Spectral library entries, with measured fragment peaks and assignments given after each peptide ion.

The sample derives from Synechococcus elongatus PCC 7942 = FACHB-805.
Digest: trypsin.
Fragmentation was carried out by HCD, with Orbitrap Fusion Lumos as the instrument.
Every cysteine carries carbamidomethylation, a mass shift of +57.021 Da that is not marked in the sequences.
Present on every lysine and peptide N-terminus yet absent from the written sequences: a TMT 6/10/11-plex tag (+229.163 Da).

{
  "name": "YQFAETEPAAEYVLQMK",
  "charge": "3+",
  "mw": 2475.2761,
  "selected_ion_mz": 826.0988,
  "peaks": [[120.081,9,"immonium F"],[122.058,4],[136.076,44,"immonium Y"],[141.102,16,"internal-PA-CO"],[167.081,4],[169.097,35,"internal-PA"],[185.165,4],[201.087,13,"internal-AE"],[213.087,9,"internal-ET-H2O"],[230.170,23,"cleaved tag"],[231.098,6,"internal-ET"],[235.144,8,"internal-YV-CO"],[240.134,39,"internal-PAA"],[242.150,4,"internal-LQ"],[252.134,4],[263.139,5,"internal-YV"],[265.118,6,"internal-EY-CO"],[272.124,4,"internal-AAE"],[284.124,5],[293.113,7,"internal-EY"],[309.186,5],[341.182,12],[364.150,5,"internal-AEY"],[369.177,49,"internal-EPAA"],[370.203,8],[376.276,57,"y1"],[393.233,8,"b1"],[434.724,6],[476.242,13],[485.247,8],[504.246,6],[507.316,72,"y2"],[521.292,19,"b2"],[532.240,8,"internal-PAAEY"],[540.764,21],[549.768,6],[598.295,6],[617.365,4,"y3-H2O"],[618.347,14,"y3-NH3"],[631.310,4,"internal-PAAEYV"],[635.375,65,"y3"],[640.365,5,"a3"],[668.361,23,"b3"],[669.373,6,"b3 13C"],[669.835,4],[731.433,6,"y4-NH3"],[739.398,31,"b4"],[748.459,72,"y4"],[840.443,5,"a5"],[847.527,27,"y5"],[868.440,43,"b5"],[951.477,13,"b6-H2O"],[969.488,28,"b6"],[1010.592,16,"y6"],[1070.536,13,"a7"],[1080.519,16,"b7-H2O"],[1097.532,4],[1098.530,100,"b7"],[1139.634,7,"y7"],[1210.673,4,"y8"],[1266.622,8,"b9"],[1337.656,8,"b10"],[1378.762,5,"y10"],[1466.698,14,"b11"]]
}
Assignment confidence: secure

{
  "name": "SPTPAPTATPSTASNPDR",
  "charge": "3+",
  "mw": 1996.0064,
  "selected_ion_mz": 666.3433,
  "peaks": [[110.071,5],[136.076,7],[155.082,3,"internal-TA-H2O"],[157.097,5,"internal-PS-CO"],[167.082,3,"internal-PS-H2O"],[169.097,4,"internal-PA"],[171.113,15,"internal-PT-CO"],[173.092,5,"internal-TA"],[175.119,24,"y1"],[181.097,27,"internal-PT-H2O"],[185.092,6,"internal-PS"],[199.108,15,"internal-PT"],[224.140,3],[230.170,10,"cleaved tag"],[252.135,13,"internal-TPA-H2O"],[268.129,5,"internal-TPS-H2O"],[270.145,7,"internal-TPA"],[286.140,3,"internal-TPS"],[292.684,3],[297.676,6],[301.118,4],[306.682,7],[317.203,13,"b1"],[342.200,7],[349.165,9],[349.187,4],[353.182,6],[367.198,3,"internal-PTPA"],[370.172,8,"y3-NH3"],[371.194,5,"internal-PTAT"],[387.199,10,"y3"],[390.726,5],[432.246,5],[467.763,3],[471.276,4],[472.726,9,"y9++"],[484.214,3,"y4-NH3"],[487.308,5,"a3"],[497.293,14,"b3-H2O"],[501.241,3,"y4"],[515.303,53,"b3"],[572.299,4],[588.274,10,"y5"],[649.277,29],[655.398,27,"a5"],[659.312,11,"y6"],[683.393,100,"b5"],[760.359,12,"y7"],[847.391,24,"y8"],[863.482,3,"b7-H2O"],[881.493,6,"b7"],[924.535,3,"a8"],[926.435,5,"y9-H2O"],[944.443,76,"y9"],[952.531,6,"b8"],[1001.467,3],[1045.490,10,"y10"],[1053.580,5,"b9"],[1098.518,3,"y11-H2O"],[1116.526,8,"y11"],[1199.565,3,"y12-H2O"],[1217.574,4,"y12"],[1296.615,3,"y13-H2O"],[1314.629,4,"y13"]]
}
Assignment confidence: secure

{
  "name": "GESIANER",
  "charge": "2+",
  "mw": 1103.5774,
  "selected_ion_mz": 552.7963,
  "peaks": [[110.071,10],[112.087,17,"immonium R-NH3"],[115.087,5],[116.071,8],[120.081,4],[136.076,7],[157.109,3,"y1-H2O"],[158.093,15,"y1-NH3"],[175.119,87,"y1"],[186.087,6,"internal-AN"],[186.153,3],[188.160,7],[216.098,4,"internal-NE-CO"],[221.093,4],[227.104,3],[230.170,32,"cleaved tag"],[244.093,7,"internal-NE"],[259.198,3,"a1"],[269.125,9],[287.135,9,"y2-NH3"],[287.192,9,"b1"],[304.162,7,"y2"],[344.197,3],[355.707,4],[366.140,4],[384.151,5],[388.240,9,"a2"],[391.225,4],[401.178,14,"y3-NH3"],[416.235,16,"b2"],[418.207,4,"y3"],[437.179,3],[455.189,3],[472.215,5,"y4-NH3"],[475.270,5,"a3"],[485.256,4,"b3-H2O"],[489.242,10,"y4"],[503.267,43,"b3"],[531.788,4],[537.790,3],[543.318,8],[543.787,8,"prec-H2O++"],[588.356,22,"a4"],[598.338,3,"b4-H2O"],[602.328,7,"y5"],[616.351,48,"b4"],[659.395,4,"a5"],[687.388,41,"b5"],[689.358,20,"y6"],[701.366,3],[704.414,6],[773.435,5,"a6"],[801.431,26,"b6"],[818.398,6,"y7"],[875.421,19],[902.479,10,"a7"],[929.433,7],[930.478,14,"b7"],[932.440,5],[946.459,56],[947.461,100],[949.469,56],[976.458,3],[977.461,3]]
}
Assignment confidence: secure

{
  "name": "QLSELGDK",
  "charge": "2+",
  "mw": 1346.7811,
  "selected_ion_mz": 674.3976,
  "peaks": [[110.071,16],[120.081,2],[132.295,2],[132.406,3],[132.518,2],[136.076,3],[156.123,2],[158.136,2],[173.150,7],[175.119,4],[175.157,5],[176.160,8],[186.153,4],[188.160,6],[229.166,3],[230.171,100,"cleaved tag"],[247.197,4],[301.208,3],[313.245,2],[330.234,21,"a1"],[330.271,5],[331.218,2],[357.226,2],[358.229,61,"b1"],[375.273,2],[376.276,56,"y1"],[400.276,2],[414.292,3],[416.235,2],[443.318,7,"a2"],[471.314,24,"b2"],[491.304,6,"y2"],[501.324,3],[505.282,2],[546.311,3],[548.325,23,"y3"],[558.345,14,"b3"],[574.311,8],[575.306,5],[614.406,3],[645.379,6],[659.393,8,"a4"],[661.409,20,"y4"],[665.393,10,"prec-H2O++"],[665.888,15,"prec-NH3++"],[669.378,3,"b4-H2O"],[687.388,26,"b4"],[772.484,4,"a5"],[790.451,9,"y5"],[800.473,12,"b5"],[857.494,5,"b6"],[868.373,2],[875.512,2],[877.483,29,"y6"],[900.537,3],[972.520,23,"b7"],[990.571,24,"y7"],[1101.602,3],[1118.626,12],[1172.645,5],[1173.647,8],[1189.663,6],[1190.662,59],[1191.665,71]]
}
Assignment confidence: secure

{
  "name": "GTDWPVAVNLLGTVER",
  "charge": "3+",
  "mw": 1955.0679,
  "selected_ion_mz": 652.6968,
  "peaks": [[120.081,5],[136.076,5],[143.118,8,"internal-VA-CO"],[158.093,3,"y1-NH3"],[159.092,18,"immonium W"],[169.134,11,"internal-PV-CO"],[171.113,6,"internal-VA"],[175.119,21,"y1"],[197.129,9,"internal-PV"],[200.140,8,"internal-NL-CO"],[214.119,8,"internal-VN"],[228.135,5,"internal-NL"],[230.170,4,"cleaved tag"],[240.135,3],[268.166,8,"internal-PVA"],[285.156,8,"internal-AVN"],[287.135,5,"y2-NH3"],[304.162,3,"y2"],[327.203,3,"internal-VNL"],[331.179,4],[336.171,5],[345.177,9],[370.700,3],[370.747,3],[379.706,21],[393.703,28],[398.240,3,"internal-AVNL"],[403.230,4,"y3"],[443.237,9],[478.756,6],[486.267,5,"y4-H2O"],[503.267,66,"b3"],[527.375,6],[543.288,6,"y5-H2O"],[560.288,3],[561.299,36,"y5"],[589.346,3],[626.444,5],[656.374,5,"y6-H2O"],[657.339,13],[661.351,8,"a4"],[674.383,32,"y6"],[689.346,100,"b4"],[740.488,5],[786.399,5,"b5"],[787.466,10,"y7"],[857.470,5,"a6"],[868.546,12],[878.440,12],[883.498,4,"y8-H2O"],[884.488,4,"y8-NH3"],[885.467,17,"b6"],[901.510,26,"y8"],[912.477,5],[928.510,3,"a7"],[956.504,19,"b7"],[977.508,8],[1000.579,11,"y9"],[1054.594,4,"y10-NH3"],[1055.577,5,"b8"],[1071.615,18,"y10"],[1169.617,5,"b9"],[1170.705,3],[1171.694,3]]
}
Assignment confidence: secure